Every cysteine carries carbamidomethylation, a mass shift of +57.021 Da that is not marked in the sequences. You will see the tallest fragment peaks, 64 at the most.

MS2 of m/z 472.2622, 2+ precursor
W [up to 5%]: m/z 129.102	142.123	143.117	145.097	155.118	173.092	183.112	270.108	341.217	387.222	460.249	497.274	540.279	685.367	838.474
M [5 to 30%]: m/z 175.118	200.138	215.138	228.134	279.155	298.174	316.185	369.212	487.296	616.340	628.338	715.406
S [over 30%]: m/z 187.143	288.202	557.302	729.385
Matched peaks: y7 at 729.39 | a2 at 187.14 | y5 at 557.30 | y2 at 288.20 | b2 at 215.14 | y6 at 628.34 | y5++ at 279.16 | b3-H2O at 298.17 | y1 at 175.12 | b4-H2O at 369.21 | b3 at 316.19 | y5-NH3 at 540.28 | internal PGD at 270.11 | y4 at 460.25 | internal TA-CO at 145.10 | internal TA at 173.09 | b4 at 387.22
Potential peptides:
- TITAPGDLR - 99%
Elemental formula: C40H70N12O14 | Theoretical neutral mass: 942.5134 Da | Intensity explained: 82% | Source protein: E3 ubiquitin-protein ligase RNF220 (RNF220, Q5VTB9) | Position in protein: 554-562 | Species: Homo sapiens | Measured neutral mass: 942.510 Da

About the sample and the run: Sample source (organism): Homo sapiens. The spectra were recorded with HCD fragmentation.